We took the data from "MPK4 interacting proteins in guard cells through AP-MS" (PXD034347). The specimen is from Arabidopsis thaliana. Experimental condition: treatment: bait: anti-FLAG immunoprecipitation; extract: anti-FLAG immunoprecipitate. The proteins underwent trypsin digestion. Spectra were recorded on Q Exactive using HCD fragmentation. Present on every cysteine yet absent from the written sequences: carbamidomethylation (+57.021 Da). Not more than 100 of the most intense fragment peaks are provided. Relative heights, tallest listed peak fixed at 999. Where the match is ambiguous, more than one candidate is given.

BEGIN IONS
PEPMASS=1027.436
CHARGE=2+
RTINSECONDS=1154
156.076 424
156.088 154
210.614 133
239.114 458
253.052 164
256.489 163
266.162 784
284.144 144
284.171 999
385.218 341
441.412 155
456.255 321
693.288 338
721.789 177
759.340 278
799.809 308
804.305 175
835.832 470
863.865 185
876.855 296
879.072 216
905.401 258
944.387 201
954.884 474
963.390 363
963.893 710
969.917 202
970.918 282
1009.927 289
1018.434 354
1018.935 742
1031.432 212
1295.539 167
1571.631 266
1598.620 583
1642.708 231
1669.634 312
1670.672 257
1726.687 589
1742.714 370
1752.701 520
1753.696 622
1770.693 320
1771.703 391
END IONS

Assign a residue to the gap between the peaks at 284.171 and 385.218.
The gap amounts to 101.047; the matching residue is threonine (T) at residue mass 101.048.

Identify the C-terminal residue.
K, that is, lysine.

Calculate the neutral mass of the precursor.
2052.857 Da, the result of (m/z minus 1.00728) times 2.

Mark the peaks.
284.171 y(2), 385.218 y(3), 456.255 y(4), 759.340 y(6), 905.401 y(14)++, 969.917 y(15)++, 693.288 b(5), 944.387 b(7), 1031.432 b(8), 1295.539 b(10), 1598.620 b(12), 799.809 b(12)++, 1669.634 b(13), 1770.693 b(14), 266.162 y(2)-H2O, 1752.701 b(14)-H2O, 1753.696 b(14)-NH3, 876.855 b(14)-H2O++, 1018.434 prec-H2O++, 1018.935 prec-NH3++, 239.114 int. TH, 1771.703 b(14) M+1

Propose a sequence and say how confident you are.
DEYERHNSYTCE[Methyl]ATHK (90%)

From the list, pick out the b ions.
b5, b7, b8, b10, b12, b13 and b14.